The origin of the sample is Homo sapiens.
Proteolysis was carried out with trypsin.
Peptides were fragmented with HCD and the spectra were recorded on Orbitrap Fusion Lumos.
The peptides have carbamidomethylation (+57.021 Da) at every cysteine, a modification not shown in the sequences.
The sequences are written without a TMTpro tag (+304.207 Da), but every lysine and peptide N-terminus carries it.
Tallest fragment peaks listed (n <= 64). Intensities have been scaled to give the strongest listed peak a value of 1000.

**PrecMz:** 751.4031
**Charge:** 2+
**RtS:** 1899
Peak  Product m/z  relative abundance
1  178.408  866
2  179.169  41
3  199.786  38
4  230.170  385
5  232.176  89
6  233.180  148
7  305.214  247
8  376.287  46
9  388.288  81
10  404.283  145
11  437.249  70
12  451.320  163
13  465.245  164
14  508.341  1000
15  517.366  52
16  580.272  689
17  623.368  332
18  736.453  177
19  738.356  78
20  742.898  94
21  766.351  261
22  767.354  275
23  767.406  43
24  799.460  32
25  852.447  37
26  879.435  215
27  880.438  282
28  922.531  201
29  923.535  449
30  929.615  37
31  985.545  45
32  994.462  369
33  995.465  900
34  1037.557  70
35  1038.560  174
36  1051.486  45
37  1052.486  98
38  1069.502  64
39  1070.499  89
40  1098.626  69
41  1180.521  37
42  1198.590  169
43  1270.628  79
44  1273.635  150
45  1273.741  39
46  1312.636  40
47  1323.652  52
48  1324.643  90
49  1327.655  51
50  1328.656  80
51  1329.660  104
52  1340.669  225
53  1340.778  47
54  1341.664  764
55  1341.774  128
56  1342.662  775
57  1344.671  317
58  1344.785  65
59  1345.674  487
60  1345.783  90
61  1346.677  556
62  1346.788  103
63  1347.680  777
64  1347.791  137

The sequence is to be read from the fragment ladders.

Precursor: m/z 751.4031; charge: 2+; neutral mass: 1500.792 Da.

With water plus a proton (19.018) as the starting point, the y ladder from the C-terminus reads:
y1 451.320: +432.302 = K(+304.21)
y2 508.341: +57.021 = G
y3 623.368: +115.027 = D
y4 736.453: +113.085 = L/I
y5 922.531: +186.078 = W
y6 1037.557: +115.026 = D
Delta (MH+ - last y): 464.24 = C(+57.02) with the terminal +304.21

b series, N-terminal end first, starting from the mass of a proton (1.007):
b1 465.245: +464.238 = C(+57.02) with the terminal +304.21
b2 580.272: +115.027 = D
b3 766.351: +186.079 = W
b4 879.435: +113.084 = L/I
b5 994.462: +115.027 = D
b6 1051.486: +57.024 = G
Taking water and the last b ion from MH+ leaves 432.30 = K(+304.21)

Record: peptide CDWLDGK, matched; mass 1500.789 Da, calculated. The masses do not tell L from I, so that choice is not read from the ladders.

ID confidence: very high
Labelled peaks: 305.214 [intact tag], 437.249 [a1], 451.320 [y1], 465.245 [b1], 508.341 [y2], 580.272 [b2], 623.368 [y3], 736.453 [y4], 738.356 [a3], 766.351 [b3], 879.435 [b4], 922.531 [y5], 994.462 [b5], 1037.557 [y6], 1051.486 [b6]